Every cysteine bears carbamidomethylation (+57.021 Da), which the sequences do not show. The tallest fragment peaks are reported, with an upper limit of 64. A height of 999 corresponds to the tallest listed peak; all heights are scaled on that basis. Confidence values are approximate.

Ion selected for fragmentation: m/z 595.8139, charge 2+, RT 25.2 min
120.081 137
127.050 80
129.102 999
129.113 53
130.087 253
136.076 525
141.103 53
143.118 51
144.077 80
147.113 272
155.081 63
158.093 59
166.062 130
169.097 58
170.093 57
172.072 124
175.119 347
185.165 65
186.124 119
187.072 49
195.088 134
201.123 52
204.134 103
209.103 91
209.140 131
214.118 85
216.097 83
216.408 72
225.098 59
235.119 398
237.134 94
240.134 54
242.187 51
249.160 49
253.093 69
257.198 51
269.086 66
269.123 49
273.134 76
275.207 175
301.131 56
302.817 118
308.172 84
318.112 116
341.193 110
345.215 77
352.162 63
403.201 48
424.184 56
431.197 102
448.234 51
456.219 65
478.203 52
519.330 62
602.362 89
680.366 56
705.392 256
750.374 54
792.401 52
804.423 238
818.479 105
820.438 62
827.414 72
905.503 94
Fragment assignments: y1 (147.113); y2 (275.207); y4 (519.330); y6 (705.392); y7 (818.479); y8 (905.503); b2 (172.072); y1-H2O (129.102); y1-NH3 (130.087); y2-H2O (257.198); b3-NH3 (269.086); a2 (144.077)
Putative peptide: NGNSLGEMIKK (prob. 0.99)
Modifications: none
Elemental formula: C49H87N15O17S
Theoretical neutral mass: 1189.6125 Da
Error: +0.6 ppm
Intensity explained: 33%
Cleavages seen: 7 of 10
Taxon: Proteus mirabilis
Observed mass: 1189.613 Da

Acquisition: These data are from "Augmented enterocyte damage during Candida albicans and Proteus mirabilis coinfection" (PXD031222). Species in the dataset: Candida albicans and Proteus mirabilis HI4320. The study asks why coinfection of enterocytes with Candida albicans and Proteus mirabilis causes more host cell damage than either microbe alone. For proteomics, P. mirabilis was grown in plain cell culture medium (KBM) or in Candida-conditioned KBM (CCM) for 5 h. Bacterial pellets (proteome) and supernatants (secretome) were analysed to compare hemolysin HpmA abundance. Sample details: strain: HI4320; medium: KBM cell culture medium; treatment: none (unconditioned medium); time: 5 h. Proteins were proteolysed with trypsin. For these measurements the instrument was Q Exactive HF.